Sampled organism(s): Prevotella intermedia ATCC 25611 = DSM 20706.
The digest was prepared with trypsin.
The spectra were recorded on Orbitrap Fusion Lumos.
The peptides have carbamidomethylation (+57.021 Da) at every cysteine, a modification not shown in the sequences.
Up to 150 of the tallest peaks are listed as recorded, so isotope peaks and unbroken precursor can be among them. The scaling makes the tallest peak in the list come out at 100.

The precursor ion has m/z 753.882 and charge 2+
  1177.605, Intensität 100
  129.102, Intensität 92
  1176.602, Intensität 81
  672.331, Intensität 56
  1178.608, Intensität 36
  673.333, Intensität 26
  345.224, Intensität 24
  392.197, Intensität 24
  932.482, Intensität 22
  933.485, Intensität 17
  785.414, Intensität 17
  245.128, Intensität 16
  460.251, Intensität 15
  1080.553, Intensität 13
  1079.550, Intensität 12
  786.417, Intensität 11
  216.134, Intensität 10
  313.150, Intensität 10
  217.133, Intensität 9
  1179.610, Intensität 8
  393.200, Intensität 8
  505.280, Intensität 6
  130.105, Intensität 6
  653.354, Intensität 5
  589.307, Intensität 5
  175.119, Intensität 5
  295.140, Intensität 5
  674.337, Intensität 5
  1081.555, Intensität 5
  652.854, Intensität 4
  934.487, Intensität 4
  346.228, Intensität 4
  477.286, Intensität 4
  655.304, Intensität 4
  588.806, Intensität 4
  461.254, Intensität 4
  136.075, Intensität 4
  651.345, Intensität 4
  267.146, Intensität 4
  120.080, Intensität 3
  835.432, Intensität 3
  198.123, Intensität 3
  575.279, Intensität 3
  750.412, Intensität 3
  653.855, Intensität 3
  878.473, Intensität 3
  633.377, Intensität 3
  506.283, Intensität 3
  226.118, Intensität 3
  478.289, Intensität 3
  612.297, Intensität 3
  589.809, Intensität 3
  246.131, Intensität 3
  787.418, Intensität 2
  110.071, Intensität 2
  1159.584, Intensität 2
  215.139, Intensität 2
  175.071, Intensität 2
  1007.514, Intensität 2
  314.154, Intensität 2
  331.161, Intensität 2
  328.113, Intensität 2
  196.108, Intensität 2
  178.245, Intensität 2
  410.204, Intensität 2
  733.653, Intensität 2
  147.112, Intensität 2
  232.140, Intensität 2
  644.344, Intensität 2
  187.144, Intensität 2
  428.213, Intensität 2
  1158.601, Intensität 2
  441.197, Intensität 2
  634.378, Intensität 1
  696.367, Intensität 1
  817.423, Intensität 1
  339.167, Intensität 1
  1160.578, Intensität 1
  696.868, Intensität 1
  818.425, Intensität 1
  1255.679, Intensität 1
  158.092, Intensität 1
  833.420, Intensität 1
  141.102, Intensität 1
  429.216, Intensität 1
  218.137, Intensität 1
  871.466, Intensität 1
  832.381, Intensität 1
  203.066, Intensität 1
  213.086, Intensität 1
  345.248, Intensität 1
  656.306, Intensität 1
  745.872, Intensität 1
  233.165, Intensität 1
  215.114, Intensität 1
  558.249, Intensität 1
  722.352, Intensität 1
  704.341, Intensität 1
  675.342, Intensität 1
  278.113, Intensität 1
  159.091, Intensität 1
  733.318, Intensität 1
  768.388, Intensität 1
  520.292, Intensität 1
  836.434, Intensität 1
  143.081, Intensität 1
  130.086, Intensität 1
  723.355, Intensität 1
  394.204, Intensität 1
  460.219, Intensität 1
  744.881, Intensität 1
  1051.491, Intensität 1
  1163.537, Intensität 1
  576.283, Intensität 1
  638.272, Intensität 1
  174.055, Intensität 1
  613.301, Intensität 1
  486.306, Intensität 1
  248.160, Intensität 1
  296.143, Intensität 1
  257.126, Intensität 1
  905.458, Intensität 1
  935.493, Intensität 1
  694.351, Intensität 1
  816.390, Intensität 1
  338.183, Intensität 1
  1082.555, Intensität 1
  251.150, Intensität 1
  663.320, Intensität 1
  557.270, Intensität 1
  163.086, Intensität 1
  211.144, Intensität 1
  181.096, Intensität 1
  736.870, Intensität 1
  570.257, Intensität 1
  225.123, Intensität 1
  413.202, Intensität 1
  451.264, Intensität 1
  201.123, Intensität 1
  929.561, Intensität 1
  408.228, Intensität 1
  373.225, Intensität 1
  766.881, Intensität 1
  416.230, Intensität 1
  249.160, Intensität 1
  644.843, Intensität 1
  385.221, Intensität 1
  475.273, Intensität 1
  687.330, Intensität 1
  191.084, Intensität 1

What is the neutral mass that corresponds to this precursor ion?
The calculation (m/z − 1.00728) × 2 returns 1505.749 Da.

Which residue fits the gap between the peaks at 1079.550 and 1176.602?
The residue matching the gap of 97.052 is proline (P), residue mass 97.053.

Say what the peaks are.
m/z 175.119: y1
m/z 232.140: y2
m/z 345.224: y3
m/z 460.251: y4
m/z 672.331: y6
m/z 785.414: y7
m/z 1079.550: y9
m/z 1176.602: y10
m/z 588.806: y10^2
m/z 652.854: y11^2
m/z 696.367: y12^2
m/z 203.066: b2
m/z 331.161: b3
m/z 428.213: b4
m/z 575.279: b5
m/z 722.352: b6
m/z 835.432: b7
m/z 932.482: b8
m/z 158.092: y1-NH3
m/z 215.114: y2-NH3
m/z 655.304: y6-NH3
m/z 768.388: y7-NH3
m/z 1158.601: y10-H2O
m/z 1159.584: y10-NH3
m/z 644.344: y11-NH3^2
m/z 313.150: b3-H2O
m/z 410.204: b4-H2O
m/z 557.270: b5-H2O
m/z 558.249: b5-NH3
m/z 704.341: b6-H2O
m/z 817.423: b7-H2O
m/z 175.071: a2
m/z 694.351: a6
m/z 744.881: precursor-H2O^2
m/z 198.123: SK-H2O internal
m/z 211.144: IP internal
m/z 213.086: PD internal
m/z 216.134: SK internal
m/z 217.133: PF-CO internal
m/z 245.128: PF internal
m/z 328.113: PDD internal
m/z 373.225: KPF internal
m/z 392.197: PFF internal
m/z 408.228: FFI internal
m/z 441.197: IPDD internal
m/z 505.280: PFFI internal
m/z 520.292: KPFF internal
m/z 120.080: imm(F)
m/z 218.137: PF-CO internal iso1
m/z 246.131: PF internal iso1
m/z 314.154: b3-H2O iso1
m/z 346.228: y3 iso1
m/z 393.200: PFF internal iso1
m/z 394.204: PFF internal iso2
m/z 461.254: y4 iso1
m/z 506.283: PFFI internal iso1
m/z 576.283: b5 iso1
m/z 589.307: y10^2 iso1
m/z 589.809: y10^2 iso2
m/z 644.843: y11-NH3^2 iso1
m/z 653.354: y11^2 iso1
m/z 653.855: y11^2 iso2
m/z 656.306: y6-NH3 iso1
m/z 673.333: y6 iso1
m/z 674.337: y6 iso2
m/z 675.342: y6 iso3
m/z 696.868: y12^2 iso1
m/z 723.355: b6 iso1
m/z 786.417: y7 iso1
m/z 787.418: y7 iso2
m/z 818.425: b7-H2O iso1
m/z 836.434: b7 iso1
m/z 933.485: b8 iso1
m/z 934.487: b8 iso2
m/z 935.493: b8 iso3
m/z 1080.553: y9 iso1
m/z 1081.555: y9 iso2
m/z 1082.555: y9 iso3
m/z 1160.578: y10-NH3 iso1
m/z 1177.605: y10 iso1
m/z 1178.608: y10 iso2
m/z 1179.610: y10 iso3

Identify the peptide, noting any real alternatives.
DSKPFFIPDDLGR (prob. 99%)

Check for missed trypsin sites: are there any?
No.

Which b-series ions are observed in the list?
b2, b3, b4, b5, b6, b7 and b8.

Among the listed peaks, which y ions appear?
y1, y2, y3, y4, y6, y7, y9, y10, y11 and y12.

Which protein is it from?
2-hydroxyhepta-2,4-diene-1,7-dioate isomerase (CTI18_04530, A0A2G8IB13), residues 40 to 52; number of other genes with the same peptide: 7.